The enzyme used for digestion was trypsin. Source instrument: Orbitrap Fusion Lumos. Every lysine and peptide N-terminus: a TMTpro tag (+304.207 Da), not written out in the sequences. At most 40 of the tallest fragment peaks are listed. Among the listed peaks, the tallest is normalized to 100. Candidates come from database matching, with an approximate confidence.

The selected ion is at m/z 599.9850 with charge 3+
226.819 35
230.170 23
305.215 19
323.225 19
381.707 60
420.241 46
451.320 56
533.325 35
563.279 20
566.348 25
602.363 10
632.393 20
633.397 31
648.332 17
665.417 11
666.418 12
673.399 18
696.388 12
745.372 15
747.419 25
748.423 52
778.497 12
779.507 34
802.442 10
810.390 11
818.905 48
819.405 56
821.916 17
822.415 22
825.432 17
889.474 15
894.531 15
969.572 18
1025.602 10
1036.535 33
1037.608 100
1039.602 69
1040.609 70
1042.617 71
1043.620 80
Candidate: RS(+27.99)ADFSEAVQTVR
Est. probability: 85%
Mods: formylation on S2
Chemical formula: C70[13C]7H125N21[15N]2O26
Precursor error: -0.6 ppm
Share of listed intensity explained: 16%
Bond coverage: 6 of 12
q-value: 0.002
Observed mass: 1796.933 Da
Peak annotations: {"y5": 602.363, "y6": 673.399, "y7": 802.442, "y8": 889.474, "y9": 1036.535, "b4(2+)": 381.707, "b7(2+)": 563.279, "b9(2+)": 648.332, "intact tag": 305.215}